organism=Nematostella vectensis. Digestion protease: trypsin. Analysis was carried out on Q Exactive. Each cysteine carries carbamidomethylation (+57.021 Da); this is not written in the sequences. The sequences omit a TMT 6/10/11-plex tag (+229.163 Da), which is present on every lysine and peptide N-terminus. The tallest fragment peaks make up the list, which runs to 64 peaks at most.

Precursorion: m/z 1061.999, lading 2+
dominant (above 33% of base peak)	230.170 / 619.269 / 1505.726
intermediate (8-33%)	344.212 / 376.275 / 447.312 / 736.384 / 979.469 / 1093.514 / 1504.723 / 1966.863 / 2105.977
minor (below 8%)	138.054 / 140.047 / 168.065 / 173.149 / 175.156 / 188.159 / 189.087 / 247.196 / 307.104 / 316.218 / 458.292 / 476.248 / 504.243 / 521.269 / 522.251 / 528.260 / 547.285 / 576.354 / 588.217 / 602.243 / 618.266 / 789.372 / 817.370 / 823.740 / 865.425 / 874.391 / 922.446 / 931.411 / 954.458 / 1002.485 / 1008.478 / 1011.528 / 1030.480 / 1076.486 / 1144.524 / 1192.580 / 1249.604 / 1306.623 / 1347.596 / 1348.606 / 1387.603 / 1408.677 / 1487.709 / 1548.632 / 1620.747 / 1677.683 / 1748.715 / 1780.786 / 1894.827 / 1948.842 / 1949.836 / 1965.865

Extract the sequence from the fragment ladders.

Given a precursor m/z of 1061.999 and a charge of 2+, the neutral mass equals 2121.983 Da.

Reading the y ions from the C-terminus, with water plus a proton (19.018) as the start:
y1 376.275: +357.257 = K(+229.16)
y2 447.312: +71.037 = A
y3 576.354: +129.042 = E
y4 736.384: +160.030 = C(+57.02)
y5 865.425: +129.041 = E
y6 922.446: +57.021 = G
y7 979.469: +57.023 = G
y8 1093.514: +114.045 = N
y9 1192.580: +99.066 = V
y10 1249.604: +57.024 = G
y11 1306.623: +57.019 = G
y13 1504.723: +198.100 = a gap that may be P + T (this step gives no order)
The gap from the last y ion to the whole peptide (MH+) is 618.27, which corresponds to residues not identified by this step

b ions: N-terminus first, starting mass one proton (1.007):
b1 344.212: +343.205 = N with the terminal +229.16
b2 504.243: +160.031 = C(+57.02)
b3 619.269: +115.026 = D
b5 817.370: +198.101 = a gap that may be P + T (this step gives no order)
b6 874.391: +57.021 = G
b7 931.411: +57.020 = G
b8 1030.480: +99.069 = V
b9 1144.524: +114.044 = N
b ion 1387.603: +243.079 = a gap that may be D + Q, or E + N (this step gives no order)

These singly charged ions give only part of the sequence: NCD[gap 198.101]GGVNGGECEAK.

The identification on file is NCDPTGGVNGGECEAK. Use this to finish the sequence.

198.101 = PT (calculated 198.100)
Peptide mass: 2121.982 Da (calculated).

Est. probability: 99%
What each peak is:
619.269,b3
230.170,intact tag
376.275,y1
447.312,y2
1504.723,y13
344.212,b1
1093.514,y8
979.469,y7
736.384,y4
476.248,a2
504.243,b2
931.411,b7
1306.623,y11
1030.480,b8
576.354,y3
602.243,b3-NH3
817.370,b5
1487.709,y13-NH3
316.218,a1
1144.524,b9
922.446,y6
1249.604,y10
874.391,b6
1002.485,a8
1076.486,y8-NH3
789.372,a5
1387.603,b12
1192.580,y9
865.425,y5